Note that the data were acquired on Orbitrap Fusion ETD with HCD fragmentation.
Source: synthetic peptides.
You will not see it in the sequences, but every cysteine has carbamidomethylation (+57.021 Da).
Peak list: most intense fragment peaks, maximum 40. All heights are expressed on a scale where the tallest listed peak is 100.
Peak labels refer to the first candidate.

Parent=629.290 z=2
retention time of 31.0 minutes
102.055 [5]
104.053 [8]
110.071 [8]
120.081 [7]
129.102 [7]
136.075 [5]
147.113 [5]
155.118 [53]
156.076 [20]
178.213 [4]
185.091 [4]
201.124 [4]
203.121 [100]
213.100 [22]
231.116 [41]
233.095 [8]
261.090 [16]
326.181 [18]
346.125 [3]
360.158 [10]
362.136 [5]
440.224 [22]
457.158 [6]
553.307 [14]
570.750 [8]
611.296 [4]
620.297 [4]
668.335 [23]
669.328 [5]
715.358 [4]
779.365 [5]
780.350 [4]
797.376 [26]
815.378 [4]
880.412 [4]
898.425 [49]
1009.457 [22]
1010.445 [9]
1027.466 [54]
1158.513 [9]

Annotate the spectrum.
156.076	y1 +H
213.100	y2 +G
326.181	y3 +L
440.224	y4 +N
553.307	y5 +L
668.335	y6 +D
797.376	y7 +E
898.425	y8 +T
1027.466	y9 +E
1158.513	y10 +M
231.116	b2 +VM
360.158	b3 +E
779.365	y7-H2O
780.350	y7-NH3
880.412	y8-H2O
1009.457	y9-H2O
1010.445	y9-NH3
570.750	y10-H2O²⁺
203.121	a2
233.095	internal-ME-CO
261.090	internal-ME
346.125	internal-TED
362.136	internal-MET
102.055	immonium E
104.053	immonium M
110.071	immonium H
669.328	y6 isotope

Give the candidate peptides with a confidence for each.
VMETEDLNLGH
Conf.: near certain